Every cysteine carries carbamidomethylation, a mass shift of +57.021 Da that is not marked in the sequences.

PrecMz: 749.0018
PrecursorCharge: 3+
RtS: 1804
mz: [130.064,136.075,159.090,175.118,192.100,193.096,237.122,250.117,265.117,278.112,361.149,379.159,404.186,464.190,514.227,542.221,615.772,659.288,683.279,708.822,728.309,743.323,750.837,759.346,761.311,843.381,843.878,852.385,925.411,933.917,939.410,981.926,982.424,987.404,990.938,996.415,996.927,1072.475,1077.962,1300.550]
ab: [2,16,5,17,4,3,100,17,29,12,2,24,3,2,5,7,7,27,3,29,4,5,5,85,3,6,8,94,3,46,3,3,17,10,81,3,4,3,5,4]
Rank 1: TYNYWTVSSRPENNENDR
Confidence: secure, 99%
Molecular formula: C95H137N29O35 | Mass error: +0.2 ppm | Share of listed intensity explained: 96% | Bonds covered: 12 of 17 | Protein match: Vitellogenin-2 (vit-2, P05690) | Neutral mass: 2243.984 Da | Order not shown by the fragments: S9-R10, P11-E12, N13-E15, N16-D17
Peak labels: 175.118 = y1+, 404.186 = y3+, 761.311 = y6+, 987.404 = y8+, 615.772 = y10++, 659.288 = y11++, 708.822 = y12++, 759.346 = y13++, 852.385 = y14++, 933.917 = y15++, 990.938 = y16++, 1072.475 = y17++, 265.117 = b2+, 379.159 = b3+, 542.221 = b4+, 1300.550 = y11-NH3+, 750.837 = y13-NH3++, 843.381 = y14-H2O++, 843.878 = y14-NH3++, 925.411 = y15-NH3++, 981.926 = y16-H2O++, 982.424 = y16-NH3++, 361.149 = b3-H2O+, 237.122 = a2+, 514.227 = a4+, 743.323 = prec-NH3+++, 250.117 = internal-YN-CO, 278.112 = internal-YN, 464.190 = internal-NYW, 136.075 = imm(Y), 159.090 = imm(W)

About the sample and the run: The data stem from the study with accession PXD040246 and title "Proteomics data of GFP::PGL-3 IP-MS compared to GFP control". Sampled organism(s): Caenorhabditis elegans. Digestion was done with trypsin. Which instrument and fragmentation? Orbitrap Exploris 480 and HCD.